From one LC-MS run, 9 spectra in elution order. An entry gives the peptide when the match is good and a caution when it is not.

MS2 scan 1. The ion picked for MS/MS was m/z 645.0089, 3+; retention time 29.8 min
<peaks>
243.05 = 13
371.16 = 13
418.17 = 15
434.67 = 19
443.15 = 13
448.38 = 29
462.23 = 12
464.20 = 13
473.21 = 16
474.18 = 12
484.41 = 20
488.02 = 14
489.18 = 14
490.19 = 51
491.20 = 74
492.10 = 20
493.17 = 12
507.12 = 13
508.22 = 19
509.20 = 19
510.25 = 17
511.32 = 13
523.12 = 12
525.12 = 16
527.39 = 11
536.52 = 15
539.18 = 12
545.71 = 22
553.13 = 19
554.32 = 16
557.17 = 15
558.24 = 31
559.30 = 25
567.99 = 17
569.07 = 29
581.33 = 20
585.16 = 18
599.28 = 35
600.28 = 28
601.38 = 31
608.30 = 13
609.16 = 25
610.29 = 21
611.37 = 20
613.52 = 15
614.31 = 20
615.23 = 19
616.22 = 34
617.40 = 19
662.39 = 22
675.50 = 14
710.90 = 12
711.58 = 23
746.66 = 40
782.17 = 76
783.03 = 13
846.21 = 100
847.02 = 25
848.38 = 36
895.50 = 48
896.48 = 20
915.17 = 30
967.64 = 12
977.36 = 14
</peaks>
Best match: NQQAAAAAAAVAPPAEPEKK (90%)
PTMs: none
Calculated monoisotopic mass: 1932.0065 Da
Residues whose order the peaks leave open: N1-Q2, P13-K20
Fragment matches:
243.05 b2
371.16 b3
434.67 b10^2
569.07 y11^2
675.50 y14^2
710.90 y15^2
746.66 y16^2
782.17 y17^2
846.21 y18^2
895.50 y8
896.48 y8 isotope
967.64 b11

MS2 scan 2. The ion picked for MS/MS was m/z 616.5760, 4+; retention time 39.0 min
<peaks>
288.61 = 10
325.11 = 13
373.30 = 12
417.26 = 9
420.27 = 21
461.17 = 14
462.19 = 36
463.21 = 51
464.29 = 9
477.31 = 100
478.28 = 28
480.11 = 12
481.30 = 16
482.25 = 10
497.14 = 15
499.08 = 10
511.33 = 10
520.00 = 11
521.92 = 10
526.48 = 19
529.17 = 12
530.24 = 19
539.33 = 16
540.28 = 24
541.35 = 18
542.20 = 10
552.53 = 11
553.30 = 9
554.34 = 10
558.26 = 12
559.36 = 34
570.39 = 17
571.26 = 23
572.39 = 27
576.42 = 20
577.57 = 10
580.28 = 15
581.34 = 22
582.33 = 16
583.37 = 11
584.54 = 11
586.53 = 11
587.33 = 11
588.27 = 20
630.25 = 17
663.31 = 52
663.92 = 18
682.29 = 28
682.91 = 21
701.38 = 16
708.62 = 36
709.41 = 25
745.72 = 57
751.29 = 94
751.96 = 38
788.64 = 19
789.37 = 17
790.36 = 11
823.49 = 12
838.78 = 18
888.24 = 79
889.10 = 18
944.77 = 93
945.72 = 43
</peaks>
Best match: VLQDAETKPQDVHDVVLVGGSTR (99%)
PTMs: none
Calculated monoisotopic mass: 2462.2765 Da
Residues whose order the peaks leave open: V1-L2, D4-V12, H13-V15, G20-R23
Fragment matches:
420.27 y4
477.31 y5
478.28 y5 isotope
559.36 b15^3 or y6-17
570.39 y11^2
576.42 y6
577.57 y6 isotope
663.31 b12^2 or b18^3
708.62 y20^3
751.29 y21^3
788.64 y8
838.78 b15^2
888.24 b16^2
944.77 b17^2

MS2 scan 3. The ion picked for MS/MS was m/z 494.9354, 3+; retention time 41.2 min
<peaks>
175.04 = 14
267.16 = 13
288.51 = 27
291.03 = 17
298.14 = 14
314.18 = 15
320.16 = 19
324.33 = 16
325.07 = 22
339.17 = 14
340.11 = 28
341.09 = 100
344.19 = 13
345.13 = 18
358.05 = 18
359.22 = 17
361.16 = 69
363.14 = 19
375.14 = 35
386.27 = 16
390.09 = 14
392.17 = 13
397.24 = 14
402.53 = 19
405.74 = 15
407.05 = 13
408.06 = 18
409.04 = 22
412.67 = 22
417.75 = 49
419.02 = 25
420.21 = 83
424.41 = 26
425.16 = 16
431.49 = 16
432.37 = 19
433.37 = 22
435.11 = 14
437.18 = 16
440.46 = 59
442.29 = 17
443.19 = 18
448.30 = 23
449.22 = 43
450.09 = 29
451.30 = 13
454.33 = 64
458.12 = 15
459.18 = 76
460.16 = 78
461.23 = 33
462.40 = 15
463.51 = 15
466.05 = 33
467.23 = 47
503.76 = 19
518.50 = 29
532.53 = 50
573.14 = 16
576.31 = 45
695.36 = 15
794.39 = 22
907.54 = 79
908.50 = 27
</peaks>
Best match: SDIHEIVLVGGSTR (99%)
PTMs: none
Calculated monoisotopic mass: 1481.7838 Da
Residues whose order the peaks leave open: D2-I6, S12-R14
Fragment matches:
175.04 y1 or a2
298.14 b3-18
345.13 y7^2 or y3-18
363.14 y3
420.21 y4
435.11 b4-18
454.33 b8^2
466.05 y13^3
503.76 b9^2
532.53 b10^2
576.31 y6
695.36 b6
794.39 b7
907.54 b8
908.50 b8 isotope

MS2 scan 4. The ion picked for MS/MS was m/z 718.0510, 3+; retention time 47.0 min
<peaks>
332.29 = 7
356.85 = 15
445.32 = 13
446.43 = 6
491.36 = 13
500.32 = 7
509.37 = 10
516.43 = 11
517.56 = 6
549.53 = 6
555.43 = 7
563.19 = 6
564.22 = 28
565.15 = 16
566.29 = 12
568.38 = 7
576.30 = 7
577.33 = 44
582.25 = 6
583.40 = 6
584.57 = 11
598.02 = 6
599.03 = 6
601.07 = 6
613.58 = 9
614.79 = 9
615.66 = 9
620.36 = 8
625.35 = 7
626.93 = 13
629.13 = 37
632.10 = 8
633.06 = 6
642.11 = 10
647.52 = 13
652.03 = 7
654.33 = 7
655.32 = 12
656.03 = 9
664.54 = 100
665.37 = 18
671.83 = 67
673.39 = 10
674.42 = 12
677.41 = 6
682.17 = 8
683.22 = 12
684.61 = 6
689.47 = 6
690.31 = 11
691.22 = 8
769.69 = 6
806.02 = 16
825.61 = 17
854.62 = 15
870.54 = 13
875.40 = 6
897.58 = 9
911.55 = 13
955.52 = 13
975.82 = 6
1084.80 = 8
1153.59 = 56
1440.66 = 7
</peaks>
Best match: GFERPSPVQEEAIPVALQGK (99%)
PTMs: none
Calculated monoisotopic mass: 2151.1324 Da
Residues whose order the peaks leave open: G1-S6, P7-V8, Q18-K20
Fragment matches:
332.29 y3
356.85 y7^2
445.32 y4
516.43 y5
555.43 b10-18^2
564.22 b10^2
577.33 y11^2
629.13 b11^2
642.11 y12^2
655.32 b12-18^2
664.54 b12^2
674.42 b6
769.69 b14^2
825.61 y8
854.62 b16^2
870.54 b8
1440.66 b13

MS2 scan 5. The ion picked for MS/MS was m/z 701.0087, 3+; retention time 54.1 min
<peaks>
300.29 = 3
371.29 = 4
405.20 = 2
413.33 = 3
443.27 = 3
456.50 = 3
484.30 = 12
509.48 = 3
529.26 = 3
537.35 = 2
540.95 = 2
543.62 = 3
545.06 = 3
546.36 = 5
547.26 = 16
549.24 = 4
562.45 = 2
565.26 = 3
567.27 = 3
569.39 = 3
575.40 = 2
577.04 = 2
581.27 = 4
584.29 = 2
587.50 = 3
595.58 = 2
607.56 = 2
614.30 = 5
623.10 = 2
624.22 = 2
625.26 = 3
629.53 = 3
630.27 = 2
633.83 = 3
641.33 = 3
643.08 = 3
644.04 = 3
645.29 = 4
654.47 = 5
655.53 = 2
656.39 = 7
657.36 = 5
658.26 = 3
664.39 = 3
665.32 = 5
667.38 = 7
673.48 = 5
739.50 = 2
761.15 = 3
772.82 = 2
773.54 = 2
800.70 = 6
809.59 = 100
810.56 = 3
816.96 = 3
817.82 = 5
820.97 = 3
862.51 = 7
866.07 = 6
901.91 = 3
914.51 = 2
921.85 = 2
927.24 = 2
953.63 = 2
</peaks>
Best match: ADIALPC[Carbamidomethyl]ATQNELELEDAK (90%)
PTMs: carbamidomethylation on C7
Calculated monoisotopic mass: 2100.0045 Da
Residues whose order the peaks leave open: A1-I3, P6-E14, L15-K19
Fragment matches:
300.29 b3
371.29 b4
484.30 b5
575.40 y5
809.59 y14^2

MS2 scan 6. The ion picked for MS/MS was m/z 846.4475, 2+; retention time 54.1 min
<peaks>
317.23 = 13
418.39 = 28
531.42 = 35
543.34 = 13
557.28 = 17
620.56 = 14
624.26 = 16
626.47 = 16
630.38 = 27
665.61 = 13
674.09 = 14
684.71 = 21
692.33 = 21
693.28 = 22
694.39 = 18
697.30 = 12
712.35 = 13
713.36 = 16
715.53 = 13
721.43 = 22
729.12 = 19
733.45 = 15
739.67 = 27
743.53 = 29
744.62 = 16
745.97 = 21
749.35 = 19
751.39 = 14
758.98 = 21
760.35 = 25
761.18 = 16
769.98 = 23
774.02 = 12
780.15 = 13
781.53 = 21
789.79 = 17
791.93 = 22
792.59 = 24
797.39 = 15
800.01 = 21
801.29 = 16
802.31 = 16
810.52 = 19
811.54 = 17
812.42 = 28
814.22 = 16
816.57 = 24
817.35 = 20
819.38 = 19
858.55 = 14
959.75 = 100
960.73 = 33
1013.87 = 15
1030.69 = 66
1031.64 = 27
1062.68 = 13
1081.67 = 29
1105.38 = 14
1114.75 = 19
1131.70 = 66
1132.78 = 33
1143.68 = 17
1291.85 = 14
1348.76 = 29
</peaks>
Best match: LTEGC[Carbamidomethyl]TATDLVLTVAK (99%)
PTMs: carbamidomethylation on C5
Calculated monoisotopic mass: 1690.8811 Da
Residues whose order the peaks leave open: L1-T2, V14-K16
Fragment matches:
317.23 y3
418.39 y4
531.42 y5
543.34 b5-18
630.38 y6
733.45 b7
739.67 y14^2
743.53 y7
744.62 y7 isotope
858.55 y8
959.75 y9
960.73 y9 isotope
1030.69 y10
1031.64 y10 isotope
1131.70 y11
1132.78 y11 isotope
1143.68 b11-18
1291.85 y12
1348.76 y13

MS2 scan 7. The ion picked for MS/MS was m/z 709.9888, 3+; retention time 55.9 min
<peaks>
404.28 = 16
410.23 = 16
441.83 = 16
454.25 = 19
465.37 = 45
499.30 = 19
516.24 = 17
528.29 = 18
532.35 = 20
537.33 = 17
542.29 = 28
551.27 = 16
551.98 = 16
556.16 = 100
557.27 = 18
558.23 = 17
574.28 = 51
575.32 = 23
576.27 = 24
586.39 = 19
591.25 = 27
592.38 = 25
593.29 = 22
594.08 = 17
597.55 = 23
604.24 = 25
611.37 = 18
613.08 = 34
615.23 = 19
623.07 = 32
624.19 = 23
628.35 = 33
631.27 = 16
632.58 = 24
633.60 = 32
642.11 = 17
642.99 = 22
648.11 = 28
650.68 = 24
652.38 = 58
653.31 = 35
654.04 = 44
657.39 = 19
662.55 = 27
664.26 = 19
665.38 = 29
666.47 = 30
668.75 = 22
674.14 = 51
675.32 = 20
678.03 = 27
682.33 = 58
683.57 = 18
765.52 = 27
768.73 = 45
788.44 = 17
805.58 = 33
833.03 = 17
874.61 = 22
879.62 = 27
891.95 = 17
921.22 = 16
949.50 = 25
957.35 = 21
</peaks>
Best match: SGAAASM[Oxidation]PGMMDTVLNLGM[Oxidation]NK (70%); alternatively SGAAASMPGM[Oxidation]MDTVLNLGM[Oxidation]NK (10%); alternatively SGAAASMPGMM[Oxidation]DTVLNLGM[Oxidation]NK (10%)
The doubt is over which residue is modified.
Fragment matches under the best match:
465.37 y4
613.08 b13^2
662.55 b14^2
805.58 y7
957.35 y18^2

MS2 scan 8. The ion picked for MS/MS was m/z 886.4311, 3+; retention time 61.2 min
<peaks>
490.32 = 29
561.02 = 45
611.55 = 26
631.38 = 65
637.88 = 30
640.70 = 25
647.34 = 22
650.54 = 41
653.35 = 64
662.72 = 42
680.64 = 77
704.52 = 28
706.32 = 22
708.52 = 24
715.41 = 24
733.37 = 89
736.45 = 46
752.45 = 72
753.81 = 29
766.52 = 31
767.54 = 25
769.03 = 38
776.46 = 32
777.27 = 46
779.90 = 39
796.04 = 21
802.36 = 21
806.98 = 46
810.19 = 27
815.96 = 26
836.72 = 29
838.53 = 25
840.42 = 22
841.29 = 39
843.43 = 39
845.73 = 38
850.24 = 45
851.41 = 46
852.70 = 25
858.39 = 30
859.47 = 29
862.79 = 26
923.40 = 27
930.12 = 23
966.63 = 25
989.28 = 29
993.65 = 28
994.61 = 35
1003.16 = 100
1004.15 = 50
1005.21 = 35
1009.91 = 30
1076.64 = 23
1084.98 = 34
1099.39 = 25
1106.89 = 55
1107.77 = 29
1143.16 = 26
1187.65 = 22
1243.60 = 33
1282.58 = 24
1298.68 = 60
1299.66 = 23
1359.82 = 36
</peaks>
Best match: SQVFSTYQDNQPGVLIQVYEGER (90%)
PTMs: none
Calculated monoisotopic mass: 2656.2769 Da
Residues whose order the peaks leave open: S1-Q11, P12-V14, I16-Q17, E20-R23
Fragment matches:
490.32 y4
653.35 y5
680.64 y12^2
752.45 y6
776.46 b14^2
923.40 y16^2 or b8-18
993.65 y8
1003.16 b18^2
1084.98 b19^2
1187.65 y10-18
1298.68 b11
1299.66 b11 isotope
1359.82 y12

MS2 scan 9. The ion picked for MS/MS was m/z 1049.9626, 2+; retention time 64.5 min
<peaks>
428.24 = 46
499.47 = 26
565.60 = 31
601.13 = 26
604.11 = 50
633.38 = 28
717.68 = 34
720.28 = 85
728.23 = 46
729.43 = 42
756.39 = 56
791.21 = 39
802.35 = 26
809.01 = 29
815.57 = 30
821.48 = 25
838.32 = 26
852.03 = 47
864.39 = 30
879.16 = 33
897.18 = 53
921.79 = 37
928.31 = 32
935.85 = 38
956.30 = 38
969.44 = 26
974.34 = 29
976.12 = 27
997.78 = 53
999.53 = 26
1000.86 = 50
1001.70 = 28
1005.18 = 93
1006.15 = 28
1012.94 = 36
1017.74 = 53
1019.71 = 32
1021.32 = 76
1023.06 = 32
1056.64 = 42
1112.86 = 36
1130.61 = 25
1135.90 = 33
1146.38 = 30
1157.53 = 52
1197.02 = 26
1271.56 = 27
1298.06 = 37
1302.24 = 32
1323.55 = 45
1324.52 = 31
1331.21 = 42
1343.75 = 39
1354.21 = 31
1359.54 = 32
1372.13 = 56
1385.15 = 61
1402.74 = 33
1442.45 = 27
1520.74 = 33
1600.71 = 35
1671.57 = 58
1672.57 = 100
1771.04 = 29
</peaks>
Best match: [Gln->pyro-Glu]-QYGFTC[Carbamidomethyl]AMTGDGVNDAPALK (90%)
PTMs: cyclisation to pyroglutamate on the N-terminus and carbamidomethylation on C6
Calculated monoisotopic mass: 2097.9136 Da
Residues whose order the peaks leave open: Q1-C6, A7-M8, D11-V13, N14-D15, P17-K20
Fragment matches:
428.24 y4
499.47 y5
728.23 y7
802.35 y16-18^2 or y16-17^2
999.53 y10
1056.64 y11
1157.53 y12
1271.56 y13-17
1359.54 y14
1671.57 b16

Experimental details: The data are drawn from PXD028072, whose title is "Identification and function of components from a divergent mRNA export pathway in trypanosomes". In terms of species, the sample is from Trypanosoma cruzi Dm28c. Peptides were produced with trypsin as the protease. Acquisition was done on LTQ Orbitrap XL ETD. Fragments were measured at unit resolution, so match them within 0.5 m/z.